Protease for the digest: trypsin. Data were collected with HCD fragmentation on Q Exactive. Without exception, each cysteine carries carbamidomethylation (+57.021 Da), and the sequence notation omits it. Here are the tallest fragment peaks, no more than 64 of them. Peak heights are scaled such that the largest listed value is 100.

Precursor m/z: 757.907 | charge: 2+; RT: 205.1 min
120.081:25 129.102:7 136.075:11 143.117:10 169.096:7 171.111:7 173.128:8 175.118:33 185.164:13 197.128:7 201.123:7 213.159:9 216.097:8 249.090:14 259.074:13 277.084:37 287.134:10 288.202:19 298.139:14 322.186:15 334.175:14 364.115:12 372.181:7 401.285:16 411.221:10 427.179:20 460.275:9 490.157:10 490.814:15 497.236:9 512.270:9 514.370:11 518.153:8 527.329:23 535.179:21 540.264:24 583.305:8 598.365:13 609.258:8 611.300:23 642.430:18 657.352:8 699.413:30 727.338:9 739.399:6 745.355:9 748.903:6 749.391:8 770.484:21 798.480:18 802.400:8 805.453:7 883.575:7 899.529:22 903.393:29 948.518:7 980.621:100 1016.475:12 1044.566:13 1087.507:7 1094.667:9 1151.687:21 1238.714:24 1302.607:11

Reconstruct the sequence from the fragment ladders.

Charge 2+ and m/z 757.907 put the neutral mass of the precursor at 1513.799 Da.

Start at 19.018 (water plus a proton) and follow the y series from the C-terminus:
y1 175.118: +156.100 = R
y2 288.202: +113.084 = L/I
y3 401.285: +113.083 = L/I
y4 514.370: +113.085 = L/I
y5 642.430: +128.060 = Q
y6 770.484: +128.054 = Q
y7 883.575: +113.091 = L/I
y8 980.621: +97.046 = P
y9 1094.667: +114.046 = N
y10 1151.687: +57.020 = G
y11 1238.714: +87.027 = S
MH+ - last y ion: 276.09 = a gap (could be E + F, or E + M(+15.99), in either order)

b ladder (N-terminus first), start = proton (1.007):
b2 277.084: +276.077 = a gap (could be E + M(+15.99), in either order)
b3 364.115: +87.031 = S
b5 535.179: +171.064 = a gap (could be G + N, in either order)

What the steps support is <276.077>SGNPLQQLLLR; they leave the rest open. L = Leu or Ile.

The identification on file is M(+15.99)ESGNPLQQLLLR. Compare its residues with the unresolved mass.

M(+15.99)E weighs 276.078, for the gap of 276.077.
The peptide's calculated mass is 1513.792 Da.

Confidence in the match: strong, 90%
Annotation: 175.118 y1; 249.090 a2; 259.074 b2-H2O; 277.084 b2; 288.202 y2; 364.115 b3; 401.285 y3; 490.814 y8^2+; 514.370 y4; 518.153 b5-NH3; 535.179 b5; 642.430 y5; 748.903 precursor-H2O^2+; 749.391 precursor-NH3^2+; 770.484 y6; 883.575 y7; 980.621 y8; 1094.667 y9; 1151.687 y10; 1238.714 y11